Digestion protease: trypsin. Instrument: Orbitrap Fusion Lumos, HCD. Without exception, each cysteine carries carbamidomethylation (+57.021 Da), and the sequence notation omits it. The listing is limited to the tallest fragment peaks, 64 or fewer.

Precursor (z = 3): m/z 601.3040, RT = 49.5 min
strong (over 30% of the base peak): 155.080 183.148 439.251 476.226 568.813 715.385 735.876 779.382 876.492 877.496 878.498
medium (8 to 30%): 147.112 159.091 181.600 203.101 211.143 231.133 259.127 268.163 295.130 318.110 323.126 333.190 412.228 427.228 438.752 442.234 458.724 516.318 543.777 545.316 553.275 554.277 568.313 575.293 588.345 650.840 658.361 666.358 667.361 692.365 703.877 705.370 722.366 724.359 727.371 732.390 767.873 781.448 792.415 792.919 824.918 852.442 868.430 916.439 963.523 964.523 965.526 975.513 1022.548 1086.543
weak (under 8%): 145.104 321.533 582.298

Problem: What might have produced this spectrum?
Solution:
  GPLSM(+15.99)TLGIHGFVPM(+15.99)GR 99%

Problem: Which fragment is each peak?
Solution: 155.080 (b2); 268.163 (b3); 412.228 (y4-CH4SO); 458.724 (y8^2); 476.226 (y4); 543.777 (y10^2); 575.293 (y5); 582.298 (y16^3); 650.840 (y12^2); 658.361 (y6-CH4SO); 715.385 (y7-CH4SO); 722.366 (y6); 724.359 (y13^2); 735.876 (y14-CH4SO^2); 767.873 (y14^2); 779.382 (y7); 852.442 (y8-CH4SO); 916.439 (y8); 965.526 (y9-CH4SO); 1022.548 (y10-CH4SO); 1086.543 (y10)